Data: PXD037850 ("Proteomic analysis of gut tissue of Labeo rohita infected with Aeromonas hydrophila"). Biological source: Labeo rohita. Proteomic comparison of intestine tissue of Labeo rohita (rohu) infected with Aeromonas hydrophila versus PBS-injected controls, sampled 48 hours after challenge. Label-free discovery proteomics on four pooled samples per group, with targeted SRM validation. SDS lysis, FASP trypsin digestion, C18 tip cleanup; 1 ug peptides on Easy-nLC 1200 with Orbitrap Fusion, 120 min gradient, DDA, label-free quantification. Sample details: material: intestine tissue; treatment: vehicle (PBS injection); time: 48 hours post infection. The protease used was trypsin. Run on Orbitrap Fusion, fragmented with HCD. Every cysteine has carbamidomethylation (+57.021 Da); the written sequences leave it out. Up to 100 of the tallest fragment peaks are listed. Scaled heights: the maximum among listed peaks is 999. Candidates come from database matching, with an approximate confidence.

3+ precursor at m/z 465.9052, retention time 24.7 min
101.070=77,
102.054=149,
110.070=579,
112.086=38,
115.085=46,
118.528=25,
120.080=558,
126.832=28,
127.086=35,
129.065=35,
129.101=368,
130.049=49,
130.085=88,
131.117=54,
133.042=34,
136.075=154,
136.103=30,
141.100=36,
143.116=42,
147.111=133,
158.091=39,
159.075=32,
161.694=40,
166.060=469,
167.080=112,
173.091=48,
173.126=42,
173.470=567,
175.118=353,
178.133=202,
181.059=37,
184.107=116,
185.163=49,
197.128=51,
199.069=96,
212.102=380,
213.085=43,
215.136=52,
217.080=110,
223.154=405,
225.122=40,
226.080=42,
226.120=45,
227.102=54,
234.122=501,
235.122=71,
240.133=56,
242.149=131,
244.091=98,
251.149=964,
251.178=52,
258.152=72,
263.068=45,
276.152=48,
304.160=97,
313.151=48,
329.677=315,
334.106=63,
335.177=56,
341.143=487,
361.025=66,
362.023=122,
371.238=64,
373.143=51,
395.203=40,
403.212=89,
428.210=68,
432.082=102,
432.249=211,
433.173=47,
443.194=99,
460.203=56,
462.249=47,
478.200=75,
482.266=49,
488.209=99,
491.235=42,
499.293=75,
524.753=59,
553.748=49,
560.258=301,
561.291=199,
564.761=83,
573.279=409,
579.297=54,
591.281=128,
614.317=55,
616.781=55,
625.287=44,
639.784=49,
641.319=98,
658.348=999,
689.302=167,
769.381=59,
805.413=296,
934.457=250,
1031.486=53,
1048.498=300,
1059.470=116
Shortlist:
  LHPNEFPEKER | almost certain, 99%
Modified residues: none
Elemental formula: C62H94N18O19
Theoretical neutral mass: 1394.6943 Da
Mass error: -0.4 ppm
Source protein: NADH dehydrogenase [ubiquinone] 1 subunit C2 (ROHU_005899, A0A498MXI2)
Position in protein: 86-96
Order not fixed by the main ion series: none
Peak identities: imm. E 102.05; imm. H 110.07; imm. R-NH3 112.09; imm. F 120.08; y1-NH3 158.09; y1 175.12; internal-PN-CO 184.11; internal-PN 212.10; a2 223.15; internal-NE-H2O 226.08; internal-PE 227.10; internal-NE 244.09; b2 251.15; y2 304.16; y5++ 329.68; internal-PNE 341.14; y6++ 403.21; y10+++ 428.21; y3 432.25; internal-HPNE 478.20; internal-PNEF 488.21; y8++ 524.75; y4 561.29; y9-NH3++ 564.76; y9++ 573.28; b5 591.28; y5-NH3 641.32; y5 658.35; y6 805.41; y7 934.46; y8 1048.50